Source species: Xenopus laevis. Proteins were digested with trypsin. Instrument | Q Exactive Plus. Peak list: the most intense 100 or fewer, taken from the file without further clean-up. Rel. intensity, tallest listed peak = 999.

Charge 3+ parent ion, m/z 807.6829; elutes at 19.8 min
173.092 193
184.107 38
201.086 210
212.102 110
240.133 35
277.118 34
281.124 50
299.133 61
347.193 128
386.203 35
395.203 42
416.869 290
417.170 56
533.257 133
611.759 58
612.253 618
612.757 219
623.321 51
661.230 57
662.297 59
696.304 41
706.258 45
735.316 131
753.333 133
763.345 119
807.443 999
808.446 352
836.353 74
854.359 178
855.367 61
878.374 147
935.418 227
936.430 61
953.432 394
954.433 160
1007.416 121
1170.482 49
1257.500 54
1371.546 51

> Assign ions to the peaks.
{"173.09": "a2", "184.11": "PN-CO internal", "201.09": "b2", "212.10": "PN internal", "281.12": "PNS-H2O internal", "299.13": "PNS internal", "347.19": "y3", "386.20": "GEKA internal", "395.20": "HGTV internal", "533.26": "y5", "662.30": "y6", "696.30": "b7", "735.32": "b8-H2O", "763.35": "y7", "836.35": "b9-H2O", "854.36": "b9", "855.37": "b9 iso1", "878.37": "y8", "935.42": "b10-H2O", "936.43": "b10-H2O iso1", "953.43": "b10", "954.43": "b10 iso1", "1007.42": "y9", "1170.48": "y10", "1257.50": "y11", "1371.55": "y12"}

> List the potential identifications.
AEASAEHGTVPNSYEDTEGEKAE [99%]

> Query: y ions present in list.
y3, y5, y6, y7, y8, y9, y10, y11 and y12.

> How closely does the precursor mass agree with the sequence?
Compared with the calculated m/z (807.6823), the error amounts to +0.7 ppm.

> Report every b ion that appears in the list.
b2, b7, b9 and b10.